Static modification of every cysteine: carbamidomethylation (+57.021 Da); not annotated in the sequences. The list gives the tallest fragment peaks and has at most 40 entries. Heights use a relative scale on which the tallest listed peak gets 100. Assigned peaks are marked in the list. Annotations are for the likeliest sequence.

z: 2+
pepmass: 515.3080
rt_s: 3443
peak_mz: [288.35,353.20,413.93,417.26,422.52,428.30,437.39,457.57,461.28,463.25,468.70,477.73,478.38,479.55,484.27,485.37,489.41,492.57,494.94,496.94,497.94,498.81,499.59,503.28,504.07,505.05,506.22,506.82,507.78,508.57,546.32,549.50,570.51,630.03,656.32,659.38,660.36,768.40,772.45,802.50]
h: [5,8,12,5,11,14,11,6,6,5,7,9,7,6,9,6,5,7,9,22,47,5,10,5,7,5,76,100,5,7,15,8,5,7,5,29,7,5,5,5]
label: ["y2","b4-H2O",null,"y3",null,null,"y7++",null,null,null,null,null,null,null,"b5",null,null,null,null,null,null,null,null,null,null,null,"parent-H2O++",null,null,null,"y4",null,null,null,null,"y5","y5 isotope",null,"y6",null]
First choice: VGTLLEELR
Confidence: 99%
Molecular formula: C45H80N12O15
Theoretical neutral mass: 1028.5866 Da
Precursor mass error: +14.4 ppm
Bonds covered: 6 of 8

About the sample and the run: The digesting enzyme was trypsin. How were the spectra acquired? On Orbitrap Fusion, using CID. The fragment scans are low resolution (about ±0.5 m/z).